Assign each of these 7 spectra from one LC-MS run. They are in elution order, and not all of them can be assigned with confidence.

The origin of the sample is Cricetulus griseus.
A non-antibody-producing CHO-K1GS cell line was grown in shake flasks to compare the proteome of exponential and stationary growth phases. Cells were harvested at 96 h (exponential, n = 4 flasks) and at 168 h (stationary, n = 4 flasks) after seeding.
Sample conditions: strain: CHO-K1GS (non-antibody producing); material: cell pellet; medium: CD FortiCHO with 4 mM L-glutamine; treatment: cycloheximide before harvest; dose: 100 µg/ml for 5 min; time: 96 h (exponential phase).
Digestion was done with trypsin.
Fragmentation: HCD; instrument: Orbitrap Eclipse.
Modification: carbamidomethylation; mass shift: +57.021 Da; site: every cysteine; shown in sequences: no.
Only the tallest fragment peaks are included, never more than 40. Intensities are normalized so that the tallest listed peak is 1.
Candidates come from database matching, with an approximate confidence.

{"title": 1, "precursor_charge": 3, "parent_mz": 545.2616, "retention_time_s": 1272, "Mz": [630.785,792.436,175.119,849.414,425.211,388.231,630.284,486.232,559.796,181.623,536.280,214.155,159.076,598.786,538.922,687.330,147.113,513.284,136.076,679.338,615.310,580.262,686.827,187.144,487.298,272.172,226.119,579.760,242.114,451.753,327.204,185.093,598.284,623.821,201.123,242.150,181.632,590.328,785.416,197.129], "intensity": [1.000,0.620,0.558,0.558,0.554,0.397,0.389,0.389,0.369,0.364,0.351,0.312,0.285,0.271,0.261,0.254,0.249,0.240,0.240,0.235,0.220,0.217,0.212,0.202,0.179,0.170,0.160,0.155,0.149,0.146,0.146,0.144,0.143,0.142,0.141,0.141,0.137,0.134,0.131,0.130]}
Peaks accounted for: no ion series assigned
Leading candidate: unidentified

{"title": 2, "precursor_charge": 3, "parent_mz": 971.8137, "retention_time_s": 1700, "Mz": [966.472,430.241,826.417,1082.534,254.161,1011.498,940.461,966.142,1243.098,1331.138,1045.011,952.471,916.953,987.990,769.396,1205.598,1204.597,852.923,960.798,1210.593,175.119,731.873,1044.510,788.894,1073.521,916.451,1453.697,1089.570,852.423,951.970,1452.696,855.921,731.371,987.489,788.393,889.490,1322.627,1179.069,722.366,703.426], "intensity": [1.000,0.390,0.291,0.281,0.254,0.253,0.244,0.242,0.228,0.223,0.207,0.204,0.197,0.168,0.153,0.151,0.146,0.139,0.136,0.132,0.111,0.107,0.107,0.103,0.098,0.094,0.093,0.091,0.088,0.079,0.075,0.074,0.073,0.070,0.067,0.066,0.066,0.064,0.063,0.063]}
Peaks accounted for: no ion series assigned
Leading candidate: no confident match

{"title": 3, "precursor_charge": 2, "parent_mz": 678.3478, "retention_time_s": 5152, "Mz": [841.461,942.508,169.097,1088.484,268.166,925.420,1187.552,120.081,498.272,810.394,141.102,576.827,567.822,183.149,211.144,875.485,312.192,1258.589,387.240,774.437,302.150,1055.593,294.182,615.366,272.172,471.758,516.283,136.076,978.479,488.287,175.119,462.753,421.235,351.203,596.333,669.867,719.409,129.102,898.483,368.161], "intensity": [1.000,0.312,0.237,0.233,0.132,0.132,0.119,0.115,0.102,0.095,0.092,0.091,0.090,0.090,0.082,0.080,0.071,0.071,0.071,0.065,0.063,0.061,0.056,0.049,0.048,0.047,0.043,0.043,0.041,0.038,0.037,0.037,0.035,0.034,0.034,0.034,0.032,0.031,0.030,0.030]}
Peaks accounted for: no ion series assigned
Leading candidate: none found

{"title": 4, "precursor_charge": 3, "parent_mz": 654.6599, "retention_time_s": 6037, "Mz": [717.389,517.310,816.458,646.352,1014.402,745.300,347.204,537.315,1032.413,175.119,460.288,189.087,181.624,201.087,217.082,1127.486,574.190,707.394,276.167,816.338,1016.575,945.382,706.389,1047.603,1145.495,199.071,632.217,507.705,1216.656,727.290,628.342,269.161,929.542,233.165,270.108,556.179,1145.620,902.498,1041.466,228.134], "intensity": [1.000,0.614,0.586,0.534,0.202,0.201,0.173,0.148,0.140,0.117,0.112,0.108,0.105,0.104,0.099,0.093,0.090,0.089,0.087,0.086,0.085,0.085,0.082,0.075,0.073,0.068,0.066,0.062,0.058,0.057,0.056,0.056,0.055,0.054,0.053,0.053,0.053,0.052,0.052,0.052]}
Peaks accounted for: no ion series assigned
Leading candidate: no confident match

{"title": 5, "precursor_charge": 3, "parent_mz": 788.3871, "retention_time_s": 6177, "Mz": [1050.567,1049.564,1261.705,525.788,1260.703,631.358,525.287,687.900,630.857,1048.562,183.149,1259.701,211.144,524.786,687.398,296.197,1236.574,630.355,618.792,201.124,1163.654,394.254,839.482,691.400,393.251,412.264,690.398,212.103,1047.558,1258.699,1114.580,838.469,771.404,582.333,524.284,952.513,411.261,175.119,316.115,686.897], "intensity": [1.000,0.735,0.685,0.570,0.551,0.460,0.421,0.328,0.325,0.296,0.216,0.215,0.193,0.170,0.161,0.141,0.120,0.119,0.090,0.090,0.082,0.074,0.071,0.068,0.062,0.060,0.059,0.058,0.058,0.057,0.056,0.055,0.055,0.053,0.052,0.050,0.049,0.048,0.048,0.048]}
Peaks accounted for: no ion series assigned
Leading candidate: unknown

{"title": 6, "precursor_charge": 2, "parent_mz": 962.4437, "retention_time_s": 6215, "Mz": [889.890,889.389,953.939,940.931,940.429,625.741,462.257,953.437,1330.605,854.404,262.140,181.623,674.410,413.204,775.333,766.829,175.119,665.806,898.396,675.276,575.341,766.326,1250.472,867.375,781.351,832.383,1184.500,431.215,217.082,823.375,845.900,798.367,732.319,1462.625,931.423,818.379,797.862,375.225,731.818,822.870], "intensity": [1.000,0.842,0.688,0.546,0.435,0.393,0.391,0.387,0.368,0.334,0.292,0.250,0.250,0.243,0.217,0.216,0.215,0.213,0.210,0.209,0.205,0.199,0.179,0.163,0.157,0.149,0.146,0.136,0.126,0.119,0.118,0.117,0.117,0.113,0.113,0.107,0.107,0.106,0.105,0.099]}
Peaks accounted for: no ion series assigned
Leading candidate: no peptide assigned

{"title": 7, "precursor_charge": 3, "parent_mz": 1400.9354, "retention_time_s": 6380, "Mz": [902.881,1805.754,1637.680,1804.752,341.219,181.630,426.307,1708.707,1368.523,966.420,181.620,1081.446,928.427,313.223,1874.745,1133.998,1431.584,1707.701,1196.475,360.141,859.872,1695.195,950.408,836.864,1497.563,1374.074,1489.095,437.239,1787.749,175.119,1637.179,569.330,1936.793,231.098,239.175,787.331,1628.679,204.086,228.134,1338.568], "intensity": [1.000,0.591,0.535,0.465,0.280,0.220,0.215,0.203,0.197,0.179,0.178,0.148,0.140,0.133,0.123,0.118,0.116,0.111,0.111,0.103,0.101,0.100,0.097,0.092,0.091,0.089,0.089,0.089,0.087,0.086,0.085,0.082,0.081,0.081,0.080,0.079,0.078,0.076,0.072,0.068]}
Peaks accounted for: no ion series assigned
Leading candidate: no peptide assigned